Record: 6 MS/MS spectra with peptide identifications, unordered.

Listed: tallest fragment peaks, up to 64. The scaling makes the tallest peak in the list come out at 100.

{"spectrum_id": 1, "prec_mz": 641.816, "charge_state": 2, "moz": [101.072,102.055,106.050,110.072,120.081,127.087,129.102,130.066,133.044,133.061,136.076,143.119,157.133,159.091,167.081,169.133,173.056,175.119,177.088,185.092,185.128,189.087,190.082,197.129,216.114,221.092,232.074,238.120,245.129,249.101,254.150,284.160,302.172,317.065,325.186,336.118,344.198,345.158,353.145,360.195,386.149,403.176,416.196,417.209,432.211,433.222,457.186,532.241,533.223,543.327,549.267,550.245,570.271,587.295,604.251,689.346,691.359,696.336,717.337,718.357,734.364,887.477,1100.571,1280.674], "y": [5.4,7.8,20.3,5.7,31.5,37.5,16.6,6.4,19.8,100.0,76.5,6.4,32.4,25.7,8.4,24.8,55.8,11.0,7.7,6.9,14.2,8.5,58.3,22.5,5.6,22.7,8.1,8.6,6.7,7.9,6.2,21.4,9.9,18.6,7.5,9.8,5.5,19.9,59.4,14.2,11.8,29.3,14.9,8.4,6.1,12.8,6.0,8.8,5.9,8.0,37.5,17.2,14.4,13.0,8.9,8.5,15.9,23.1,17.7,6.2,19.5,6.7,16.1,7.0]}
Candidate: AIC(+57.02)AK(+43.01)FPVYGN
Match probability: 90%
Explained intensity: 65% | Source protein: Serine hydroxymethyltransferase 3 (glyA3, Q9HVI7) | Location: 407-417 | Order not fixed by the main ion series: A1-I2, P7-V8
Marked peaks: 120.081 (imm. F) | 133.044 (imm. C(cam)) | 133.061 (y1) | 136.076 (imm. Y) | 157.133 (a2) | 169.133 (internal PV-CO) | 173.056 (y2-NH3) | 185.128 (b2) | 190.082 (y2) | 197.129 (internal PV) | 221.092 (internal YG) | 232.074 (internal C(+57.02)A) | 245.129 (internal FP) | 336.118 (y3-NH3) | 344.198 (internal FPV) | 345.158 (b3) | 353.145 (y3) | 403.176 (internal C(+57.02)AK(+43.01)) | 416.196 (b4) | 532.241 (y5-NH3) | 549.267 (y5) | 550.245 (internal C(+57.02)AK(+43.01)F) | 570.271 (b5-NH3) | 587.295 (b5) | 696.336 (y6) | 717.337 (b6-NH3) | 734.364 (b6)

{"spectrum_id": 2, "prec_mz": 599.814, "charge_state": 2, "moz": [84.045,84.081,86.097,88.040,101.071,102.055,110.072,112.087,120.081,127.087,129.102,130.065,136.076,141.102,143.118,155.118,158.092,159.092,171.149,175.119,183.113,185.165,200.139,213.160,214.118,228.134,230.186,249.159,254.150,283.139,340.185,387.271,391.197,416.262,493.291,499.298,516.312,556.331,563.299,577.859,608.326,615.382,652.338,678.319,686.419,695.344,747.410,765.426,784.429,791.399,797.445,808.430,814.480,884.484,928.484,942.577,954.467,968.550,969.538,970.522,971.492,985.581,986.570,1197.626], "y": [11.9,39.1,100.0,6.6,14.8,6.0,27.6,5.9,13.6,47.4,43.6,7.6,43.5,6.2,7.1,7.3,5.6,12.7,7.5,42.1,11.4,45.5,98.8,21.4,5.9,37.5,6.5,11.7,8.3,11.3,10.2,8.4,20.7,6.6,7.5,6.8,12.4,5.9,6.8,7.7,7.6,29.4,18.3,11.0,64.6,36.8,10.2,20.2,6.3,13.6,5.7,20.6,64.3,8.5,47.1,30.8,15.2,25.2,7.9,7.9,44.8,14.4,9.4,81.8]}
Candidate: NIYLGEYK(+43.01)R
Match probability: 85%
Explained intensity: 36% | Order not fixed by the main ion series: N1-I2, G5-K8
Marked peaks: 84.045 (imm. E-H2O) | 86.097 (imm. L/I) | 102.055 (imm. E) | 112.087 (imm. R-NH3) | 136.076 (imm. Y) | 158.092 (y1-NH3) | 175.119 (y1) | 200.139 (a2) | 228.134 (b2) | 391.197 (b3) | 678.319 (y5-NH3) | 695.344 (y5) | 791.399 (y6-NH3) | 808.430 (y6) | 954.467 (y7-NH3) | 971.492 (y7)

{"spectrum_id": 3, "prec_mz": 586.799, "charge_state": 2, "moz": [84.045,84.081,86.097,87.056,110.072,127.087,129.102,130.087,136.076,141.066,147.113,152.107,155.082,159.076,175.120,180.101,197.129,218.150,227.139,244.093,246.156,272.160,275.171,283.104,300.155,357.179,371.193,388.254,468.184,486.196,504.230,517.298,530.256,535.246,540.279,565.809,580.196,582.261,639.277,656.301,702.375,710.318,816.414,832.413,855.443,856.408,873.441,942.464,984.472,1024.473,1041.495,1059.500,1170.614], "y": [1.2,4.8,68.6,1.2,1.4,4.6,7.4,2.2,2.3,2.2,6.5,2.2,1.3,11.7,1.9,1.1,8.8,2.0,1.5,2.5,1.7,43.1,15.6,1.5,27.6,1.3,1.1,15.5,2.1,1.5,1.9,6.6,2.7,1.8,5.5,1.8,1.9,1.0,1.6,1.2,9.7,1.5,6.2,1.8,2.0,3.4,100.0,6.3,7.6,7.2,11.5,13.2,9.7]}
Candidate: LE(+57.02)GNNAELGAK
Match probability: 90%
Explained intensity: 79% | Source protein: Succinate--CoA ligase [ADP-forming] subunit beta (sucC, P53593) | Location: 349-359 | Order not fixed by the main ion series: N5-A6
Marked peaks: 84.045 (imm. E-H2O) | 84.081 (imm. K-NH3) | 86.097 (imm. L/I) | 87.056 (imm. N) | 129.102 (y1-H2O) | 130.087 (y1-NH3) | 147.113 (y1) | 218.150 (y2) | 244.093 (internal E(+57.02)G) | 272.160 (a2) | 275.171 (y3) | 300.155 (b2) | 357.179 (b3) | 371.193 (internal AELG) | 388.254 (y4) | 517.298 (y5) | 530.256 (y10^2+) | 639.277 (b6-NH3) | 656.301 (b6) | 702.375 (y7) | 816.414 (y8) | 856.408 (y9-NH3) | 873.441 (y9) | 1041.495 (y10-H2O) | 1059.500 (y10)

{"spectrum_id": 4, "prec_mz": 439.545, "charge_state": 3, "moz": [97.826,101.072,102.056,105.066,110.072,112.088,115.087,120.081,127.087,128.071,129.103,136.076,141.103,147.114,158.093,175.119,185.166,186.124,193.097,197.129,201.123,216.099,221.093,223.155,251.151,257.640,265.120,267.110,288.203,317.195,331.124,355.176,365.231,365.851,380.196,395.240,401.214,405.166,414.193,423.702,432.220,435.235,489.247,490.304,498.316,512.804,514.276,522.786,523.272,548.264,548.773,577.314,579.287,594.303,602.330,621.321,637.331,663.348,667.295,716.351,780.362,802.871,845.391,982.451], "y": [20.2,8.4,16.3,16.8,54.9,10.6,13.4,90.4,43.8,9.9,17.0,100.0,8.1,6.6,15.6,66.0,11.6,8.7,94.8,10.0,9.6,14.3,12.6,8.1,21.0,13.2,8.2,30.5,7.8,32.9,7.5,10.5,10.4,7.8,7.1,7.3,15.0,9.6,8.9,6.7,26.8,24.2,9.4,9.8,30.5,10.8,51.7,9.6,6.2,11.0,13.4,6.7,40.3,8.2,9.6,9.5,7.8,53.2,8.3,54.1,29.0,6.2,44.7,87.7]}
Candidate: GYLHEHFDAAR via the M+1 peak
Match probability: 99%
Explained intensity: 58% | Source protein: Anthranilate 1,2-dioxygenase electron transfer component (antC, A0A0M4PD27) | Location: 286-296 | Order not fixed by the main ion series: G1-Y2
Marked peaks: 102.056 (imm. E) | 110.072 (imm. H) | 112.088 (imm. R-NH3) | 120.081 (imm. F) | 136.076 (imm. Y) | 158.093 (y1-NH3) | 175.119 (y1) | 193.097 (a2) | 221.093 (b2) | 223.155 (internal LH-CO) | 251.151 (internal LH) | 267.110 (internal HE) | 317.195 (y3) | 365.851 (y9^3+) | 380.196 (internal LHE) | 414.193 (y7-H2O^2+) | 432.220 (y4) | 548.264 (y9^2+) | 579.287 (y5) | 716.351 (y6) | 845.391 (y7) | 982.451 (y8)

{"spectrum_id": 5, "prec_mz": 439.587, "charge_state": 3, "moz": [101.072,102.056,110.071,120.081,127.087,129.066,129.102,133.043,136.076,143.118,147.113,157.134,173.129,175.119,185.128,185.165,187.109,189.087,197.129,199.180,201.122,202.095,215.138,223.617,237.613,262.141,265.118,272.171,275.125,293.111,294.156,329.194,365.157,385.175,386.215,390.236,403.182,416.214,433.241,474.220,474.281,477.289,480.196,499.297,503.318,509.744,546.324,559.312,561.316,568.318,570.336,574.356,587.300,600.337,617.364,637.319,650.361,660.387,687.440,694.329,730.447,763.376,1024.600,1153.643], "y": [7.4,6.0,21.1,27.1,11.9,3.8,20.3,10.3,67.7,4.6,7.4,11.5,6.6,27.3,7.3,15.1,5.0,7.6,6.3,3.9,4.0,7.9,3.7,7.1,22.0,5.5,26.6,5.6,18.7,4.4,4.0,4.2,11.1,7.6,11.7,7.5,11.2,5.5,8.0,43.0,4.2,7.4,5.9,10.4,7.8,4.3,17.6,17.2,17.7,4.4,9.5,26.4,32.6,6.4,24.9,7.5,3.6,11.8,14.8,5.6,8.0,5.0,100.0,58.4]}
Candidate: HHQAIIALK(+43.01)DK
Match probability: 90%
Explained intensity: 34% | Source protein: UDP-N-acetyl-2-amino-2-deoxy-D-glucuronate oxidase (wbpB, G3XD23) | Location: 133-143 | Order not fixed by the main ion series: none
Marked peaks: 101.072 (imm. Q) | 110.071 (imm. H) | 129.102 (y1-H2O) | 147.113 (y1) | 202.095 (b3^2+) | 237.613 (b4^2+) | 262.141 (y2) | 275.125 (b2) | 294.156 (b5^2+) | 385.175 (b3-H2O) | 386.215 (b7^2+) | 403.182 (b3) | 416.214 (y3-NH3) | 433.241 (y3) | 474.220 (b4) | 546.324 (y4) | 559.312 (a5) | 587.300 (b5) | 600.337 (y5-NH3) | 617.364 (y5) | 730.447 (y6)

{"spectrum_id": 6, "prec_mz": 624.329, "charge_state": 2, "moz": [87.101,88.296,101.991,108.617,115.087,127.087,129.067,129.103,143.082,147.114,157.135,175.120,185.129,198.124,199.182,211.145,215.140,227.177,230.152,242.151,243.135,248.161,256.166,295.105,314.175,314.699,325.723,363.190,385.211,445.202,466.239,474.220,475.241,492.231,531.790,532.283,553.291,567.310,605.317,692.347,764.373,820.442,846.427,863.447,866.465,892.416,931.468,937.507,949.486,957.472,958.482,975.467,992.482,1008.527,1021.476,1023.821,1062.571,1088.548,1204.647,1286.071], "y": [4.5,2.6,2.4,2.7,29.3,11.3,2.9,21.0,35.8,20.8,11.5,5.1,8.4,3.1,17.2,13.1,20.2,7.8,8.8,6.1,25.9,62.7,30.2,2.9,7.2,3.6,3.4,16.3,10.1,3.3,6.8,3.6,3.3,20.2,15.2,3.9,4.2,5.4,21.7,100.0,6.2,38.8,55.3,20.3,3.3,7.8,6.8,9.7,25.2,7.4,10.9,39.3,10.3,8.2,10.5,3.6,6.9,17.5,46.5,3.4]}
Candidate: AALEK(+43.01)SLEDTK
Match probability: 85%
Explained intensity: 65% | Source protein: Keratin, type I cytoskeletal 9 (KRT9, P35527) | Location: 392-402 | Order not fixed by the main ion series: none
Marked peaks: 115.087 (a2) | 129.103 (y1-H2O) | 143.082 (b2) | 147.114 (y1) | 157.135 (internal AL-CO) | 185.129 (internal AL) | 215.140 (internal LE-CO) | 230.152 (y2-H2O) | 243.135 (internal LE) | 248.161 (y2) | 256.166 (b3) | 314.175 (internal ALE) | 363.190 (y3) | 385.211 (b4) | 474.220 (y4-H2O) | 492.231 (y4) | 553.291 (y9^2+) | 605.317 (y5) | 692.347 (y6) | 846.427 (y7-NH3) | 863.447 (y7) | 975.467 (y8-NH3) | 992.482 (y8) | 1088.548 (y9-NH3)

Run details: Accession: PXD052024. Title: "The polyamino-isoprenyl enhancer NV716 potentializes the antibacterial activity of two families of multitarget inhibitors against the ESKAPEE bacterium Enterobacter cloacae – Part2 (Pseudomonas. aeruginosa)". Sampled organism(s): Pseudomonas aeruginosa BWHPSA046. Lysate (1 mg/mL) incubated with CyC32yne 200 µM or DMSO overnight; click reaction with desthiobiotin-PEG3-azide; acetone precipitation; streptavidin enrichment; in-gel trypsin digestion; nanoLC-MS/MS on Q Exactive Plus (HCD). Protease used: trypsin. Recorded on Q Exactive Plus. Multiply charged fragments may be listed at their singly charged m/z, since the data were charge-deconvoluted.